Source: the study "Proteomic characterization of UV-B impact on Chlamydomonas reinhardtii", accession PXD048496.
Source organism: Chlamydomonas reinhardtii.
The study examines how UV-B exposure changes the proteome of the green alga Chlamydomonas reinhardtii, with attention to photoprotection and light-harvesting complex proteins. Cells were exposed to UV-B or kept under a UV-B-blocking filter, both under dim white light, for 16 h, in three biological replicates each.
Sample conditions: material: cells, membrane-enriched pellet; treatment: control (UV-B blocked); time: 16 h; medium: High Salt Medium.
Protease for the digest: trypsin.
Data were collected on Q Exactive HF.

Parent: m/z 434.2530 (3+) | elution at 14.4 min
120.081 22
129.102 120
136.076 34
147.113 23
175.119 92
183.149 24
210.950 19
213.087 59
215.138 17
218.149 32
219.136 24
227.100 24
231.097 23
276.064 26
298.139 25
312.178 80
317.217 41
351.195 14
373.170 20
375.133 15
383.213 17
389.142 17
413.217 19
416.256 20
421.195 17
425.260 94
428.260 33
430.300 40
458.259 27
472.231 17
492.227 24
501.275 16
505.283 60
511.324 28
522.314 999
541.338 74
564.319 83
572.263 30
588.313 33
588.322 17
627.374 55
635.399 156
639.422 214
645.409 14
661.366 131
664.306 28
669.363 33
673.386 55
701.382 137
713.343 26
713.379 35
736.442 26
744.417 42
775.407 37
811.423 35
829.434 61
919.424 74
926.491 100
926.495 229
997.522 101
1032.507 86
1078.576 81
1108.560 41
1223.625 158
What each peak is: [(129.102, "y1-H2O"), (541.338, "y5-NH3"), (673.386, "y6"), (744.417, "y7"), (317.217, "y3"), (430.300, "y4"), (218.149, "y2"), (458.259, "b4"), (147.113, "y1")]
Peptide matches:
* LKSEVADQLVAK (90%)
Chemical formula: C57H101N15O19; Calculated monoisotopic mass: 1299.7398 Da; Bonds covered: 7 of 11; Source protein: Uncharacterized protein (CHLRE_02g087600v5, A0A2K3E133); Residues: 653-664; Protein's organism: Chlamydomonas reinhardtii; Measured neutral mass: 1299.737 Da